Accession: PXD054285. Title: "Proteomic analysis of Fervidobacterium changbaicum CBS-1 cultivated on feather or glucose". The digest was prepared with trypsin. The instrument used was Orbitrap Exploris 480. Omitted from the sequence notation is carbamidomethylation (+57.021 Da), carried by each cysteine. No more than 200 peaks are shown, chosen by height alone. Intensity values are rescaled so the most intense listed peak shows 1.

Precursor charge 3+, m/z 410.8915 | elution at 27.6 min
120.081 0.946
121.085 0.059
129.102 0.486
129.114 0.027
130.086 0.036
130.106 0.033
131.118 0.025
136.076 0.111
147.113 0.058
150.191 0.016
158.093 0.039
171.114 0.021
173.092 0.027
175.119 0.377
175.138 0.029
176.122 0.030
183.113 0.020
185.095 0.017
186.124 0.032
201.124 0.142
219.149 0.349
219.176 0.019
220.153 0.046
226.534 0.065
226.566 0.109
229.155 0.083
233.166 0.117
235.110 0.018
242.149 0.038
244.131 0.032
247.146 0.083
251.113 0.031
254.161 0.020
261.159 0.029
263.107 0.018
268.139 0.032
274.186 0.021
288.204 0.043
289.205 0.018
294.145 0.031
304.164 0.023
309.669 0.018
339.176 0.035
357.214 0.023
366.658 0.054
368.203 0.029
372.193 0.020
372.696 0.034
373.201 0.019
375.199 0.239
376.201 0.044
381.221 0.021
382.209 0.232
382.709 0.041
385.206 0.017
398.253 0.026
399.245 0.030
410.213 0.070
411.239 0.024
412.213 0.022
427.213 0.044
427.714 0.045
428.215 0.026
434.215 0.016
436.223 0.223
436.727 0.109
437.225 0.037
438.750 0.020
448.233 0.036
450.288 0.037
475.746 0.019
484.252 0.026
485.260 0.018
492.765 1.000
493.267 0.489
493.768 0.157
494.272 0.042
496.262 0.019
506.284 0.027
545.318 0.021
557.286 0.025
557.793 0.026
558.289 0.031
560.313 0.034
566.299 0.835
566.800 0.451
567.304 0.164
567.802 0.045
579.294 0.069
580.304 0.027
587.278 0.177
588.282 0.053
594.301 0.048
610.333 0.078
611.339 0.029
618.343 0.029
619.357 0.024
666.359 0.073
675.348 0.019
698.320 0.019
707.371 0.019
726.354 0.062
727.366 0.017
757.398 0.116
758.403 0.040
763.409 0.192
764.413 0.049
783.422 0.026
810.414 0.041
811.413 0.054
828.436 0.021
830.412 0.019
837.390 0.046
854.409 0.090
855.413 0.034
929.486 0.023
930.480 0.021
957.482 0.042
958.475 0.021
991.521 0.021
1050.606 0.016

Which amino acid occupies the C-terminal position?
R (arginine).

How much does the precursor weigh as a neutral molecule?
Result 1229.653 Da; calc: (m/z − 1.00728) × 3.

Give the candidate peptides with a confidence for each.
1) VFIQRPDAER (confidence 99%)

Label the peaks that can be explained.
120.081 F immonium | 121.085 F immonium 13C | 129.114 R immonium | 158.093 y1-NH3 | 175.119 y1 | 176.122 y1 13C | 219.149 a2 | 220.153 a2 13C | 233.166 int(FI-CO) | 242.149 int(IQ) | 247.146 b2 | 254.161 int(RP) | 261.159 int(FI) | 294.145 y5^2+ | 304.164 y2 | 372.193 y6^2+ | 375.199 y3 | 376.201 y3 13C | 398.253 int(IQR) | 427.213 y7-H2O^2+ | 427.714 y7-NH3^2+ | 428.215 y7-NH3^2+ 13C | 436.223 y7^2+ | 436.727 y7^2+ 13C | 437.225 y7^2+ 13C2 | 484.252 y8-NH3^2+ | 492.765 y8^2+ | 493.267 y8^2+ 13C | 493.768 y8^2+ 13C2 | 494.272 y8^2+ 13C3 | 545.318 int(FIQR) | 566.299 y9^2+ | 566.800 y9^2+ 13C | 567.304 y9^2+ 13C2 | 567.802 y9^2+ 13C3 | 587.278 y5 | 588.282 y5 13C | 726.354 y6-NH3 | 854.409 y7-NH3 | 855.413 y7-NH3 13C